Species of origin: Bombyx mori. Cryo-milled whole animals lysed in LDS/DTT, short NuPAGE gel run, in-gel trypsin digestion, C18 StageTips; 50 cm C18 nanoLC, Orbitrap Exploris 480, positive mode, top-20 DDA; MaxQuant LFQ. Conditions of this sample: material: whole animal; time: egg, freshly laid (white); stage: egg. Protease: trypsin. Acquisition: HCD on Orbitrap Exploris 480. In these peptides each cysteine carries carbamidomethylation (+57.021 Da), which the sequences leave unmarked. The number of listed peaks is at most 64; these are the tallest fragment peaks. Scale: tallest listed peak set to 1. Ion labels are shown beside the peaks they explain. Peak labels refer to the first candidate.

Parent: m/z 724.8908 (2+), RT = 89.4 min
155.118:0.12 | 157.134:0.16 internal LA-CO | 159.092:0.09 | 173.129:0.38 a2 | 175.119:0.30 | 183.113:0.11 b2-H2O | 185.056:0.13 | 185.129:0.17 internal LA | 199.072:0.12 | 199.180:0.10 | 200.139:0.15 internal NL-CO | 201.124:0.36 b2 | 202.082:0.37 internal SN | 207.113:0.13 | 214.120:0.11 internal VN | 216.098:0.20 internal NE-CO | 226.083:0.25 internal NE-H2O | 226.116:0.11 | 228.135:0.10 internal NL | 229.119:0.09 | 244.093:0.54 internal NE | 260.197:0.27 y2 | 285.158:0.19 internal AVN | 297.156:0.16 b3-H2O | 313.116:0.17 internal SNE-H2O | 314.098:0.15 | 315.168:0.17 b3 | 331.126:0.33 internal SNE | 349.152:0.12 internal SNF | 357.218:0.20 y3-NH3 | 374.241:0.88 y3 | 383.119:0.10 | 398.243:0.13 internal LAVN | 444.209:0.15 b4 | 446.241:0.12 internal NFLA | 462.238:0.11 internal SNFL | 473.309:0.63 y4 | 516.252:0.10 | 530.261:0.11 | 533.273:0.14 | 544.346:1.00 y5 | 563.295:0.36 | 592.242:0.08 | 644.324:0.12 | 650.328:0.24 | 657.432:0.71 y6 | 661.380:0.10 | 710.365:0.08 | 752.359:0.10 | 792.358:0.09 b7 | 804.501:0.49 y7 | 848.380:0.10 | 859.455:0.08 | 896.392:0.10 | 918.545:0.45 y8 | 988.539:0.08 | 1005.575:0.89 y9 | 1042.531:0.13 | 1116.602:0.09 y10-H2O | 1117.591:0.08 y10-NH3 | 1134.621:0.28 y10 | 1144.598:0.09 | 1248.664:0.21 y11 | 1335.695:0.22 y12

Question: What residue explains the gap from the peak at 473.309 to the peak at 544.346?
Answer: A difference of 71.037 is observed; it matches alanine (A), residue mass 71.037.

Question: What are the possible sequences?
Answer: LSNESNFLAVNLK (0.99)

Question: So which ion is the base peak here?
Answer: The peak at m/z 544.346 is assigned to y5, which represents the last 5 residues (AVNLK), charge 1+.

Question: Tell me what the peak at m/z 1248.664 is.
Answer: The ion y11 accounts for m/z 1248.664: the last 11 residues (NESNFLAVNLK), charge 1+.

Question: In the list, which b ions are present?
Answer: b2, b3, b4 and b7.

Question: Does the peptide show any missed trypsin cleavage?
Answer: Count: 0.